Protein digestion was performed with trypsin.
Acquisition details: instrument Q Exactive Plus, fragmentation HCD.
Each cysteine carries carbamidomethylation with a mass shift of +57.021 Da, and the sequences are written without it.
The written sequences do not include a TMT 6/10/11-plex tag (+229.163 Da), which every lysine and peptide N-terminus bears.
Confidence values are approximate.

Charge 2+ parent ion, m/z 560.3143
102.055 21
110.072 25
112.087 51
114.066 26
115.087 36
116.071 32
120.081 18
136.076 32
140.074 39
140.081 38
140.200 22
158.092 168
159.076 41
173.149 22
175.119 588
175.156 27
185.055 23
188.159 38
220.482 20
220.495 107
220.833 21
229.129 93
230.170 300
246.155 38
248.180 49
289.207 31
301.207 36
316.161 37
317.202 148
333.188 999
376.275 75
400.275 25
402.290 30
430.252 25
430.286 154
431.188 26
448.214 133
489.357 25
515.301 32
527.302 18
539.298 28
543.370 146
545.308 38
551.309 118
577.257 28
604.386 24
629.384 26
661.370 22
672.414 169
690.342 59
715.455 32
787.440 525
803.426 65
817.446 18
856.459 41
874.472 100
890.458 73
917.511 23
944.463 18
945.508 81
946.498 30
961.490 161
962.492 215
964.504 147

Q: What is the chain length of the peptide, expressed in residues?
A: It has 8 residues.

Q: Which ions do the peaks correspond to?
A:
333.19,y3
175.12,y1
787.44,b5
230.17,tag ion
672.41,b4
158.09,y1-NH3
430.29,b2
317.20,b1
543.37,b3
448.21,y4
551.31,precursor-H2O++
874.47,b6
229.13,y2-NH3
945.51,b7
803.43,y7
690.34,y6
112.09,immonium R-NH3
856.46,b6-H2O
159.08,int. SA
246.16,y2
316.16,y3-NH3
289.21,a1
402.29,a2
577.26,y5
431.19,y4-NH3
917.51,a7
102.06,immonium E

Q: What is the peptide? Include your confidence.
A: SLLEDSAR
Match confidence: high
Other possibilities: none close

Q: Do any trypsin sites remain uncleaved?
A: The peptide contains none.

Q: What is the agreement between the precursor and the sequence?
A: The deviation from the calculated m/z of 560.3140 is +0.5 ppm.